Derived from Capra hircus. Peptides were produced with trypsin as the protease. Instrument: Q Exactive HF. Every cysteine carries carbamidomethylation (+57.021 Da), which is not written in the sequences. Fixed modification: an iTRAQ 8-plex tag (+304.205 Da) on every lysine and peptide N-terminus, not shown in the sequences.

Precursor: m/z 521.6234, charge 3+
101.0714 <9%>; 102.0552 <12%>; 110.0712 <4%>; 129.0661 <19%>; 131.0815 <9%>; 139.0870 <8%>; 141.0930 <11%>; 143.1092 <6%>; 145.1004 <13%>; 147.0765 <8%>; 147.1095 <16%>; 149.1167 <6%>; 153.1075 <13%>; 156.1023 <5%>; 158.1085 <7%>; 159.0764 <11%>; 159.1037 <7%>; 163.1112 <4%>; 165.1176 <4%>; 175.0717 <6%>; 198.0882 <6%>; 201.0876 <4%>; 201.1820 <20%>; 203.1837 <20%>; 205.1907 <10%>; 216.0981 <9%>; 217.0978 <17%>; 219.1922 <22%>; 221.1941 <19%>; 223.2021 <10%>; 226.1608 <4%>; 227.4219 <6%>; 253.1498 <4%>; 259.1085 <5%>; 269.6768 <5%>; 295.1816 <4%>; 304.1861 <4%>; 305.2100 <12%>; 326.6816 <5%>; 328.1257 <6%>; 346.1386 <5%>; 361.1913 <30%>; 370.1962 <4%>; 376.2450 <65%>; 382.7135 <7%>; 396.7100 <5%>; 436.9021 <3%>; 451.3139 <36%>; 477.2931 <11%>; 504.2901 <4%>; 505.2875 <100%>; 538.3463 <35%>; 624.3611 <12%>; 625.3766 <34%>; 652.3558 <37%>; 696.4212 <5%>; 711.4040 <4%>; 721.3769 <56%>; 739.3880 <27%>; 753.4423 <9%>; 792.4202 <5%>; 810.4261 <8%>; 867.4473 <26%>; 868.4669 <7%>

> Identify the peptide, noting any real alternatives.
AEFSAGASSK
Estimated probability: 99%
Also possible: nothing close

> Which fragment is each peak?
{"101.0714": "int AG-CO", "102.0552": "E immonium", "129.0661": "int AG", "131.0815": "int SA-CO", "147.0765": "int SS-CO", "159.0764": "int SA", "175.0717": "int SS", "216.0981": "int SAG", "226.1608": "y1^2", "269.6768": "y2^2", "304.1861": "y3-H2O^2", "305.2100": "whole tag", "376.2450": "b1", "451.3139": "y1", "477.2931": "a2", "505.2875": "b2", "538.3463": "y2", "624.3611": "a3", "625.3766": "y3", "652.3558": "b3", "696.4212": "y4", "721.3769": "b4-H2O", "739.3880": "b4", "753.4423": "y5", "792.4202": "b5-H2O", "810.4261": "b5", "867.4473": "b6"}

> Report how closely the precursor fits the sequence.
Expected m/z 521.6260; deviation -5.0 ppm.

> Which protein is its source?
ARF like GTPase 6 interacting protein 6 (ARL6IP6, A0A452EIT4), residues 57 to 66 (other genes whose proteins hold it: 5).